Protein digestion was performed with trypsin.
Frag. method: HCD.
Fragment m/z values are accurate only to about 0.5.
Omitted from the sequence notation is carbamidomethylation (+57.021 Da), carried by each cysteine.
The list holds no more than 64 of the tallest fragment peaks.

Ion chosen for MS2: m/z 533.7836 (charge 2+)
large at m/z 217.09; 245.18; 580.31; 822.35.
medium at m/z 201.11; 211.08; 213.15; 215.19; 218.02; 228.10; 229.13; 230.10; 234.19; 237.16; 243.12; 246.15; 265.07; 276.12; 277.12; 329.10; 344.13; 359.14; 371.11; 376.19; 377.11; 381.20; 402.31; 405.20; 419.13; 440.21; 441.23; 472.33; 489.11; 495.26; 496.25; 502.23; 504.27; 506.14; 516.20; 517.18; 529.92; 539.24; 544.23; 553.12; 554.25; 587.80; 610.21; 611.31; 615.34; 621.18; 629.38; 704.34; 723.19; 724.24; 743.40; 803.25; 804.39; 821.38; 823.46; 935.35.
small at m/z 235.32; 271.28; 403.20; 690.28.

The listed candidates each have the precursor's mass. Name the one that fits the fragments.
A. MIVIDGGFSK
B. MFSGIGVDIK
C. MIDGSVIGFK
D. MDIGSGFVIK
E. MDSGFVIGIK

A fits best.

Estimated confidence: 0.99
Marked peaks: a2 at 217.09 | y8 at 822.35 | b2 at 245.18 | y6 at 610.21 | y7 at 723.19 | y5 at 495.26 | y8 13C at 823.46 | b6 at 629.38 | b3 at 344.13 | y2 at 234.19 | y7 13C at 724.24 | y9 at 935.35 | y3 at 381.20 | y5 13C at 496.25